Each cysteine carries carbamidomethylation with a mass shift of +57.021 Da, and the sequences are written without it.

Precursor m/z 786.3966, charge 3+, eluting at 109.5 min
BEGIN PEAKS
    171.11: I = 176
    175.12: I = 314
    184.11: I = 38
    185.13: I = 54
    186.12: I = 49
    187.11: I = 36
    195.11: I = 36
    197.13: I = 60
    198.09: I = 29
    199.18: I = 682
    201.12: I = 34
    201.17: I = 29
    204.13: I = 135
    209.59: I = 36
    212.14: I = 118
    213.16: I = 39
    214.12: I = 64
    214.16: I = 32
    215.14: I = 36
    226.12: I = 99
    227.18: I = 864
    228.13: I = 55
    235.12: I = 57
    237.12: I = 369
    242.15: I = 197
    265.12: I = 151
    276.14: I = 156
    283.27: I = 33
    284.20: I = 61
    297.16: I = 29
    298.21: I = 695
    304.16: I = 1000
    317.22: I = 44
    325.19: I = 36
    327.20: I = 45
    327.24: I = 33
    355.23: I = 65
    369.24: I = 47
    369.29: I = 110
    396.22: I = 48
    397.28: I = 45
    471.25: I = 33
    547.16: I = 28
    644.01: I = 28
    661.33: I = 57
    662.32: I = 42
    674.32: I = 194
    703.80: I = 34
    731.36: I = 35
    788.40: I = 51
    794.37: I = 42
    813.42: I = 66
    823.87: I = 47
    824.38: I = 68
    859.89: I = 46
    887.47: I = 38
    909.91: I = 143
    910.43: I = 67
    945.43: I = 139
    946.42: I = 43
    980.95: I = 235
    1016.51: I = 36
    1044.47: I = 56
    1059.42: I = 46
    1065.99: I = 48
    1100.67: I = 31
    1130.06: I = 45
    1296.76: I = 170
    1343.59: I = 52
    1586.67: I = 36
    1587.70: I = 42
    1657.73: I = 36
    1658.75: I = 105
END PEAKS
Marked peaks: 175.12: y1 | 304.16: y2 | 794.37: y6 | 674.32: y11(2+) | 823.87: y14(2+) | 909.91: y16(2+) | 945.43: y17(2+) | 980.95: y18(2+) | 1065.99: y20(2+) | 227.18: b2 | 298.21: b3 | 397.28: b4 | 887.47: b18-H2O(2+) | 199.18: a2 | 171.11: internal-AV | 185.13: internal-LA | 242.15: internal-AVA | 284.20: internal-LAV | 355.23: internal-LAVA | 824.38: y14(2+) M+1
Candidate sequences:
- LLAVAATAPSDAPNRDEVFDER [0.90]
Mods: none | Elemental formula: C101H161N29O36 | Theoretical neutral mass: 2356.1659 Da | Precursor mass error: +0.9 ppm | Cleavages seen: 10 of 21 | Source protein: Vinculin (VCL, A0A674HT04) | Residues: 608-629 | Neutral mass: 2356.168 Da

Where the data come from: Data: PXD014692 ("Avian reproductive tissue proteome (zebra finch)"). The sample was obtained from Taeniopygia guttata. The sample: run type: fraction series; extract: RIPA buffer protein extract, SDS-PAGE in-gel tryptic digest. Protease: trypsin. Run on Q Exactive, fragmented with HCD.